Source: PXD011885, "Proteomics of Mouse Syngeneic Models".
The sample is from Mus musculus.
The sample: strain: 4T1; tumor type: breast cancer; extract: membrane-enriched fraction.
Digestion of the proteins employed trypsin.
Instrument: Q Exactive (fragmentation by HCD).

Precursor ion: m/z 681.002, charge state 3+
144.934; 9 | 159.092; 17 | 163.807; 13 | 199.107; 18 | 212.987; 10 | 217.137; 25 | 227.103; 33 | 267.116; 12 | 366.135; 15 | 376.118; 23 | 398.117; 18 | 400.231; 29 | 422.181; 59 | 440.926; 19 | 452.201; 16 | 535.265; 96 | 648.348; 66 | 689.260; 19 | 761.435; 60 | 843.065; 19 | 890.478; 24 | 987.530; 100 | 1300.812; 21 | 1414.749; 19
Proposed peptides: {"MLMEDFSLSPEIILSC[Carbamidomethyl]R": "highly likely"}
PTMs: carbamidomethylation on C16; Chemical formula: C88H145N21O28S3; Calculated mass: 2039.9730 Da; Matched intensity: 68%; Bonds covered: 6 of 16; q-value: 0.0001; Protein match: Golgi apparatus protein 1 (Glg1, Q61543); Location: 425-441; Organism: Mus musculus; Order not shown by the fragments: M1-S9, S15-R17
Peaks accounted for: 199.11 [internal-PE-CO], 217.14 [a2], 227.10 [internal-PE], 376.12 [internal-MED], 422.18 [y3], 535.27 [y4], 648.35 [y5], 761.44 [y6], 890.48 [y7], 987.53 [y8]